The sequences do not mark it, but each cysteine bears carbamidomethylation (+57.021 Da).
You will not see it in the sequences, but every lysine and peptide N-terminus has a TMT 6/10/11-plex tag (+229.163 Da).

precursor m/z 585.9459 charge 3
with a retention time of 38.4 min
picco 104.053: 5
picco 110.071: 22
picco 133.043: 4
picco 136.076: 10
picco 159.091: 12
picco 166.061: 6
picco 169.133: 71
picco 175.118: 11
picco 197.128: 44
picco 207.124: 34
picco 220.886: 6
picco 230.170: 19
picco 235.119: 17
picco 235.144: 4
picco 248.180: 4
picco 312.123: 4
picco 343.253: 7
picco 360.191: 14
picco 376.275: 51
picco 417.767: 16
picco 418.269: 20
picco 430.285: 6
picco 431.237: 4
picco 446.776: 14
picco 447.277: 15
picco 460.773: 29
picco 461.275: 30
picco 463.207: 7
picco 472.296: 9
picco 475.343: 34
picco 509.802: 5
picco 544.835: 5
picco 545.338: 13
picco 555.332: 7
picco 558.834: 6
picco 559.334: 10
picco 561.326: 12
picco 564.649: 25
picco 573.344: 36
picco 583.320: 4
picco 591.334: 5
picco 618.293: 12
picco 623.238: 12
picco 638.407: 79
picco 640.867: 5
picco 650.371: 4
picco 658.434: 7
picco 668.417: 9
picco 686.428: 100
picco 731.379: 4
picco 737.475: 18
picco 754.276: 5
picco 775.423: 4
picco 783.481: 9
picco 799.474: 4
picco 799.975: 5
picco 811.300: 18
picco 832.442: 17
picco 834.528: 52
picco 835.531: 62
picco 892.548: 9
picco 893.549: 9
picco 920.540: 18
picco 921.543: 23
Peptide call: SIMVDGIGMCGACR [highly likely, 90%]
PTMs: only the fixed ones
Chemical formula: C67[13C]4H123N20[15N]O22S4
Error: +1.1 ppm
Matched intensity: 11%
Backbone bonds with an ion: 9 of 13
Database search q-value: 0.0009
Source protein: NADPH-dependent glutamate synthase (gltA, A0ABX6NG49)
Residues: 215-228
Observed mass: 1754.816 Da
Fragment ions: 104.053 immonium M; 133.043 immonium C(cam); 175.118 y1; 230.170 whole tag; 312.123 y5²⁺; 430.285 b2; 463.207 y4; 561.326 b3; 623.238 y5; 754.276 y6; 775.423 b5; 811.300 y7; 832.442 b6

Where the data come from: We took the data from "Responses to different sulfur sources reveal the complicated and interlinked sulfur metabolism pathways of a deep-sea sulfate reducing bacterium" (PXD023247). The sample was obtained from Oceanidesulfovibrio marinus. Experimental condition: run type: fraction series; strain: CS1; material: cells. Digestion: trypsin. Spectra were acquired by HCD fragmentation; the instrument was Q Exactive Plus.